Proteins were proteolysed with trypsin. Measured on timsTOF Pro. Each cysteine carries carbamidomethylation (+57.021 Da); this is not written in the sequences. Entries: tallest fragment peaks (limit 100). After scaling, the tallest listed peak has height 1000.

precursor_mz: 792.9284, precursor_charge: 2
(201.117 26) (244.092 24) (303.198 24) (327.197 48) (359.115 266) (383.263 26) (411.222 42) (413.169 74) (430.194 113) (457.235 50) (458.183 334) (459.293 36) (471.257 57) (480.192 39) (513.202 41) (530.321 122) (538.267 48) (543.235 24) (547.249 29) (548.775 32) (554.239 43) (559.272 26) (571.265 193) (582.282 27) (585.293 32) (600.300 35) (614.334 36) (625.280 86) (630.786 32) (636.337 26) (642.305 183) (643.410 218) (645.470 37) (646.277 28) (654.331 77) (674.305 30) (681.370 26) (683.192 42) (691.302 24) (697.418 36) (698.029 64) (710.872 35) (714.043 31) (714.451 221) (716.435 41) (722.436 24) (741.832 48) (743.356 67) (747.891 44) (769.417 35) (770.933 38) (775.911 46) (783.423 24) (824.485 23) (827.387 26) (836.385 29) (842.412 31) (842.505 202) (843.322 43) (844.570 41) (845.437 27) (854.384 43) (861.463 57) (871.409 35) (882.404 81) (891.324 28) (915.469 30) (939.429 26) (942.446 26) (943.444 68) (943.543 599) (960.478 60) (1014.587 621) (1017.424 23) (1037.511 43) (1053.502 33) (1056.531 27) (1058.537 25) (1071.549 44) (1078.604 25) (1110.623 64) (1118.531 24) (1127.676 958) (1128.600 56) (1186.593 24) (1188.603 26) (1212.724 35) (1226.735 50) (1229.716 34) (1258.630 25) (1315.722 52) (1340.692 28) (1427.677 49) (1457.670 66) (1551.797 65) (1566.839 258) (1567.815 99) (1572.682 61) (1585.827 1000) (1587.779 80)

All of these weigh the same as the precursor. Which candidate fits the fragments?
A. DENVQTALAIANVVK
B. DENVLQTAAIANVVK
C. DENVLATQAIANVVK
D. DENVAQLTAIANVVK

C. Number of matched b and y ions: 10 for A, 12 for B, 16 for C and 10 for D.

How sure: secure
Peak assignments: 244.092 = EN internal, 359.115 = b3, 458.183 = b4, 459.293 = y4, 530.321 = y5, 554.239 = b5-NH3, 571.265 = b5, 625.280 = b6-NH3, 642.305 = b6, 643.410 = y6, 697.418 = y7-NH3, 714.451 = y7, 743.356 = b7, 842.505 = y8, 854.384 = b8-NH3, 871.409 = b8, 942.446 = b9, 943.543 = y9, 1014.587 = y10, 1037.511 = b10-H2O, 1110.623 = y11-NH3, 1127.676 = y11, 1226.735 = y12